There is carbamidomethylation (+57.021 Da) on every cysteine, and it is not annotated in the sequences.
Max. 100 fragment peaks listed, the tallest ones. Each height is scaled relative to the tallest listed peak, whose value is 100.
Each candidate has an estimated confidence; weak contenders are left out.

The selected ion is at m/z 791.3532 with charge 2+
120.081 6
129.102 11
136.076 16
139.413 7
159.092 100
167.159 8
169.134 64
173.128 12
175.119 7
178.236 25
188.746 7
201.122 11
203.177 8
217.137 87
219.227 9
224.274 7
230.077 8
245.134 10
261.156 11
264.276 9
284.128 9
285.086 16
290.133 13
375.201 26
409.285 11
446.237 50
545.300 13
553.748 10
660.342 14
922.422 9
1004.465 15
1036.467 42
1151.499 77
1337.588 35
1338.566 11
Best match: IMWDNDFDVANNK
Assignment confidence: 99%
Lower-ranked matches: none
Modifications: none | Elemental formula: C69H100N18O23S | Monoisotopic mass: 1580.6929 Da | Share of listed intensity explained: 65% | Taxon: Trichoplusia ni
Fragment assignments: {"159.092": "imm. W", "217.137": "a2", "1151.499": "y10", "446.237": "y4", "1036.467": "y9", "1337.588": "y11", "375.201": "y3", "660.342": "y6", "545.300": "y5", "261.156": "y2", "129.102": "y1-H2O", "245.134": "b2", "922.422": "y8", "230.077": "int DN", "120.081": "imm. F"}

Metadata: Species in the dataset: Spodoptera frugiperda and Trichoplusia ni. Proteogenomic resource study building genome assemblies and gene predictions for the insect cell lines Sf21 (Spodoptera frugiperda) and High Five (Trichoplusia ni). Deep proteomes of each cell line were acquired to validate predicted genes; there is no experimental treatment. Recorded for this sample: strain: High Five; material: cells; extract: tryptic peptides, high pH reversed-phase prefractionated; method: MaxQuant Andromeda peak list, HCD FTMS. The digest was prepared with trypsin. Multiply charged fragments may be listed at their singly charged m/z, since the data were charge-deconvoluted.